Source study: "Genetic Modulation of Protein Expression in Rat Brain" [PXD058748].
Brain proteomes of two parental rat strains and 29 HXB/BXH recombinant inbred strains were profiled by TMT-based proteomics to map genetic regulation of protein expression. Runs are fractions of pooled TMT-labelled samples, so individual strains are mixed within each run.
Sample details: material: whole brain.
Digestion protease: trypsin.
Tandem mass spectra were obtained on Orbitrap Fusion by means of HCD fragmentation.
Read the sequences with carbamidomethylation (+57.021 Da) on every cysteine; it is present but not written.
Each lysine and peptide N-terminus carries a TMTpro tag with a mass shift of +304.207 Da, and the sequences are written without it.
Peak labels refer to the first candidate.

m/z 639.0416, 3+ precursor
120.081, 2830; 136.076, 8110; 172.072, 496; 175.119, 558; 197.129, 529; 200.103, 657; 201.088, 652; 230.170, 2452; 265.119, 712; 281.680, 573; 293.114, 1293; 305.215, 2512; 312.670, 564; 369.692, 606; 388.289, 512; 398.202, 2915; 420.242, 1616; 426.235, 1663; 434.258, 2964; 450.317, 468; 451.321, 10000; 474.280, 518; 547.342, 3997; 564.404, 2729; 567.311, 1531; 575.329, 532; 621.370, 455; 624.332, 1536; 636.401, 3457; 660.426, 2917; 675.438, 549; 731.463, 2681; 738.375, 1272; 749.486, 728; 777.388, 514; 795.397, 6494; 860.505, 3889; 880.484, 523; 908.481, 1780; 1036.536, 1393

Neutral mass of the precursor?
Using (m/z − 1.00728) × 3, the mass is 1914.103 Da.

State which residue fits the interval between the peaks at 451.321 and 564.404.
The interval measures 113.083 and matches leucine or isoleucine (L/I), residue mass 113.084.

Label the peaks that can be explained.
136.076 imm. Y | 200.103 int(AQ) | 201.088 int(AE) | 265.119 int(EY-CO) | 293.114 int(EY) | 305.215 whole tag | 434.258 b_1 | 451.321 y_1 | 547.342 b_2 | 564.404 y_2 | 660.426 b_3 | 675.438 y_3-NH3 | 731.463 b_4 | 860.505 b_5

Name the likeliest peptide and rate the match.
EIIAEYEAQIK - very strong

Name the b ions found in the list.
b1, b2, b3, b4 and b5.